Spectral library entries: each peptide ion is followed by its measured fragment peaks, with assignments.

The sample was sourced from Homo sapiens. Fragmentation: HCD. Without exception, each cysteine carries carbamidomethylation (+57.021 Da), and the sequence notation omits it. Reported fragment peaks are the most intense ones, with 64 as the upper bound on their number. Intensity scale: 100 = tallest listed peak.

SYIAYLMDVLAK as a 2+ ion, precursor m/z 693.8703
101.071 ... 2
102.055 ... 2
110.072 ... 2
120.081 ... 12
129.102 ... 8 y(1)-H2O
130.086 ... 4 y(1)-NH3
133.065 ... 21
133.086 ... 3
136.076 ... 26 imm. Y
147.065 ... 2
147.113 ... 10 y(1)
157.134 ... 9 int(IA-CO)
159.092 ... 3
160.076 ... 1
178.086 ... 4
185.129 ... 8 int(IA)
207.113 ... 3 int(AY-CO)
208.131 ... 4
211.144 ... 2
218.150 ... 12 y(2)
223.108 ... 100 a(2)
233.165 ... 1
235.107 ... 4 int(AY)
244.165 ... 2
247.075 ... 1 int(MD)
249.160 ... 7 int(YI-CO)
251.102 ... 87 b(2)
277.154 ... 7 int(YI)
303.170 ... 3
304.128 ... 3
319.165 ... 3
328.186 ... 3 int(DVL)
331.234 ... 12 y(3)
337.125 ... 15
346.143 ... 3 int(MDV)
348.191 ... 9 int(YIA)
360.159 ... 5 int(LMD)
364.186 ... 28 b(3)
367.136 ... 4
379.137 ... 5
379.173 ... 2
417.213 ... 5 b(4)-H2O
430.301 ... 8 y(4)
431.231 ... 2
435.224 ... 9 b(4)
459.227 ... 5 int(LMDV)
467.192 ... 3
523.222 ... 3 int(YLMD)
530.264 ... 3
545.329 ... 9 y(5)
562.285 ... 1
576.247 ... 2
580.277 ... 3 b(5)-H2O
594.257 ... 4
598.286 ... 3 b(5)
622.288 ... 3
643.347 ... 2
676.369 ... 23 y(6)
789.453 ... 25 y(7)
806.411 ... 5
877.446 ... 1
952.516 ... 31 y(8)
1023.554 ... 42 y(9)
1136.637 ... 13 y(10)
Chance of being right: 99%